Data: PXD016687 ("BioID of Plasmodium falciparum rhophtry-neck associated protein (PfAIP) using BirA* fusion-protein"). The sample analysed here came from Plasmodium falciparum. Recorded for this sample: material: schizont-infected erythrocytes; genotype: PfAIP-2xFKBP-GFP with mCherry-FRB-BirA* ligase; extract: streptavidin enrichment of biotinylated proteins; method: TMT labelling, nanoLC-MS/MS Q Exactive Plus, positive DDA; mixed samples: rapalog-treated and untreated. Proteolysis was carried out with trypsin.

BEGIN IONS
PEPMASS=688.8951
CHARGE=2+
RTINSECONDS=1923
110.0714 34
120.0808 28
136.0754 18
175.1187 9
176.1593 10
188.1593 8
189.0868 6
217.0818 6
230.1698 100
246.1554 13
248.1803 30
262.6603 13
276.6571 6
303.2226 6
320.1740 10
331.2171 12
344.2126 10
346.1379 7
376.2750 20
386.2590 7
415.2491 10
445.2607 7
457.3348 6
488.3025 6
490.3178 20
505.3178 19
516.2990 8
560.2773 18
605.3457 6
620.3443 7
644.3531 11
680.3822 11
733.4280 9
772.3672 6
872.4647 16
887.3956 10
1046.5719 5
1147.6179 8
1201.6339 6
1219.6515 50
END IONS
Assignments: 230.1698 = whole tag, 376.2750 = y1, 505.3178 = y2, 872.4647 = b6, 331.2171 = b1, 680.3822 = prec-NH3++, 644.3531 = b4, 733.4280 = y4, 516.2990 = b3, 445.2607 = b2, 620.3443 = y3, 303.2226 = a1, 488.3025 = a3, 1046.5719 = y7
Peptide: (+229.16)-TNAQLDEK(+229.16) - 0.99
Modifications: a TMT 6/10/11-plex tag on the N-terminus and a TMT 6/10/11-plex tag on K8
Formula: C53[13C]8H103N13[15N]2O20
Theoretical neutral mass: 1375.7713 Da
Matched intensity: 40%
Bond coverage: 7 of 7
Organism: Plasmodium falciparum
Measured neutral mass: 1375.776 Da